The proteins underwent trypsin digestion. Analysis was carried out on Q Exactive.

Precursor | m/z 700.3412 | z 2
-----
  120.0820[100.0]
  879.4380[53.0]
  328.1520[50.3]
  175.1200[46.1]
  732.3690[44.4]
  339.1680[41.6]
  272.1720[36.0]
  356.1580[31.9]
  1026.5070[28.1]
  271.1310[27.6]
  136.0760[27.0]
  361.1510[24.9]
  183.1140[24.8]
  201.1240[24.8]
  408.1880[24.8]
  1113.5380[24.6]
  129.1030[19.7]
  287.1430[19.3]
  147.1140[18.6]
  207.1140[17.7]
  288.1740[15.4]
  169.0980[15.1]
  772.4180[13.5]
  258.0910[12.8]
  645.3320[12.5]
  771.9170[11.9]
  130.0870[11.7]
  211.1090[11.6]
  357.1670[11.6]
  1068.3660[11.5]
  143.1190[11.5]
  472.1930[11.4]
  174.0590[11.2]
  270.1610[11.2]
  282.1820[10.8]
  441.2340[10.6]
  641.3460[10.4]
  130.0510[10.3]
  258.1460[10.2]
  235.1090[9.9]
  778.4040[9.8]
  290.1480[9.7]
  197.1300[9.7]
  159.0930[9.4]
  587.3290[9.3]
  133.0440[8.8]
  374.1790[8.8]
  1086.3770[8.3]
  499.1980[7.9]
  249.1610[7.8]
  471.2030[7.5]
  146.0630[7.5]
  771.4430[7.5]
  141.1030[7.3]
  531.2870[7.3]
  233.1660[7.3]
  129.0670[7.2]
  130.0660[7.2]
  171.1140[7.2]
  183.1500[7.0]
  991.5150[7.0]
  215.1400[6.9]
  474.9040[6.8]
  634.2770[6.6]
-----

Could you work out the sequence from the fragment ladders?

The 2+ precursor at m/z 700.3412 corresponds to a neutral mass of 1398.668 Da.

y fragments, read from the C-terminus, starting with one water and one proton (19.018):
y1 175.1200: +156.1022 = R
y2 290.1480: +115.0280 = D
y4 531.2870: +241.1390 = a gap consistent with L/I + Q
y5 645.3320: +114.0450 = N
y6 732.3690: +87.0370 = S
y7 879.4380: +147.0690 = F
y8 1026.5070: +147.0690 = F
y9 1113.5380: +87.0310 = S
Step from the last y ion to MH+: 286.14 = a gap, not read here

b ions read from the N-terminal end; the starting point is a proton (1.007):
b1 174.0590: +173.0517 = M with the terminal +42.01
b2 287.1430: +113.0840 = L/I
b3 374.1790: +87.0360 = S

Partial sequence: [Acetyl]-MLSFFSN{241.1390}DR. Mass does not tell L from I, so L stands for either.

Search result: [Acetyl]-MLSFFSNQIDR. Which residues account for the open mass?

The gap of 241.1390 is QI, calculated 241.143.
Calculated mass 1398.660 Da; observed 1398.668 Da.

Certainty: near certain
Peaks accounted for: 120.0820 (imm F), 146.0630 (a(1)+), 174.0590 (b(1)+), 175.1200 (y(1)+), 287.1430 (b(2)+), 290.1480 (y(2)+), 374.1790 (b(3)+), 531.2870 (y(4)+), 645.3320 (y(5)+), 732.3690 (y(6)+), 879.4380 (y(7)+), 1026.5070 (y(8)+), 1113.5380 (y(9)+)